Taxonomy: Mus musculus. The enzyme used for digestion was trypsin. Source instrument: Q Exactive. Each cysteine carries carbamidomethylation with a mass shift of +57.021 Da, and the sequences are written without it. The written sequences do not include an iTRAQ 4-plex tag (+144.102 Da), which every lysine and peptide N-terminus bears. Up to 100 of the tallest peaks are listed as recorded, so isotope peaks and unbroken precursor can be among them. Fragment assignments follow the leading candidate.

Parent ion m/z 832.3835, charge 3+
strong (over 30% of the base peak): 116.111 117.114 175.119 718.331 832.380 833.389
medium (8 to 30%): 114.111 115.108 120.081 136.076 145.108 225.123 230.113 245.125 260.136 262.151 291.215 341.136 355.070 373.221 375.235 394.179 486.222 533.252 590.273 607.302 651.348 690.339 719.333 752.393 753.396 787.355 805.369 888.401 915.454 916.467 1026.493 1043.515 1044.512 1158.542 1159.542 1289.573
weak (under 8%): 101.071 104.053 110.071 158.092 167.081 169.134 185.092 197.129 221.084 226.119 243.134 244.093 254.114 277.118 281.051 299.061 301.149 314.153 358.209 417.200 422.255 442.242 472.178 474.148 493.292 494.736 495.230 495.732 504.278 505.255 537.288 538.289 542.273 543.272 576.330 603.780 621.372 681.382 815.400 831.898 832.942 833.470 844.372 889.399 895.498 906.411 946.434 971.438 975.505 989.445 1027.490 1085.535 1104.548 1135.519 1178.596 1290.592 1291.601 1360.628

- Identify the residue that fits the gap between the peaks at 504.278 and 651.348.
  Here the gap is 147.070, a match for phenylalanine (F) with its residue mass of 147.068.

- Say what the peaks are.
  * 101.071 = imm(Q)
* 104.053 = imm(M)
* 114.111 = tag reporter
* 115.108 = tag reporter
* 116.111 = tag reporter
* 117.114 = tag reporter
* 120.081 = imm(F)
* 136.076 = imm(Y)
* 145.108 = intact tag
* 158.092 = y(1)-NH3
* 175.119 = y(1)
* 225.123 = internal EL-H2O
* 230.113 = internal TQ
* 243.134 = internal EL
* 244.093 = internal DQ
* 245.125 = y(2)-NH3
* 260.136 = b(1)
* 262.151 = y(2)
* 277.118 = internal FE
* 301.149 = internal TQA
* 358.209 = y(3)-NH3
* 373.221 = b(2)
* 375.235 = y(3)
* 504.278 = y(4)
* 505.255 = a(3)
* 533.252 = b(3)
* 590.273 = b(4)
* 651.348 = y(5)
* 690.339 = a(5)
* 718.331 = b(5)
* 719.333 = b(5) isotope
* 752.393 = y(6)
* 753.396 = y(6) isotope
* 787.355 = b(6)-H2O
* 805.369 = b(6)
* 832.380 = precursor+++
* 888.401 = b(7)-H2O
* 889.399 = b(7)-H2O isotope
* 906.411 = b(7)
* 915.454 = y(7)
* 989.445 = b(8)-H2O
* 1026.493 = y(8)-NH3
* 1027.490 = y(8)-NH3 isotope
* 1043.515 = y(8)
* 1044.512 = y(8) isotope
* 1135.519 = b(9)
* 1158.542 = y(9)
* 1159.542 = y(9) isotope
* 1289.573 = y(10)
* 1360.628 = y(11)

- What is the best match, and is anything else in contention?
  DLCGQSTTQAMDQYTFELSR - 99%

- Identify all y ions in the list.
  y1, y2, y3, y4, y5, y6, y7, y8, y9, y10 and y11.

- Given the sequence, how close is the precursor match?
  The theoretical m/z is 832.3815, which gives an error of +2.4 ppm.

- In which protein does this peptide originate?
  Vitamin D-binding protein (Gc, P21614), residues 333 to 352.